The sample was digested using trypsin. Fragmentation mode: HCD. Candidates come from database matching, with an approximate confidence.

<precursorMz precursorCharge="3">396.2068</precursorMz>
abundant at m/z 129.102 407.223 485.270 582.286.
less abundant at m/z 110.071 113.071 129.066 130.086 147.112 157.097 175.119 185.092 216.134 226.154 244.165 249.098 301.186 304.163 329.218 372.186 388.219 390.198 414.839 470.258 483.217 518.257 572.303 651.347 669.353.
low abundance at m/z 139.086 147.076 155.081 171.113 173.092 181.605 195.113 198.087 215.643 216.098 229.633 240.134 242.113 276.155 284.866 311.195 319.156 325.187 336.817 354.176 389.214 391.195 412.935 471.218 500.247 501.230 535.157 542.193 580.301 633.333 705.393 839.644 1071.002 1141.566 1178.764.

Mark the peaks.
147.112 -> y1 | 244.165 -> y2 | 301.186 -> y3 | 388.219 -> y4 | 485.270 -> y5 | 572.303 -> y6 | 669.353 -> y7 | 216.134 -> b2 | 390.198 -> b4 | 518.257 -> b5 | 129.102 -> y1-H2O | 130.086 -> y1-NH3 | 226.154 -> y2-H2O | 651.347 -> y7-H2O | 372.186 -> b4-H2O | 500.247 -> b5-H2O | 501.230 -> b5-NH3 | 391.195 -> b8-H2O^2 | 242.113 -> internal PSG

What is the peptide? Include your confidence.
KSSSQPSPSGPK [0.99]

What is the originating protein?
Testis-specific basic protein Y 1 (VCY, O14598), residues 21 to 32.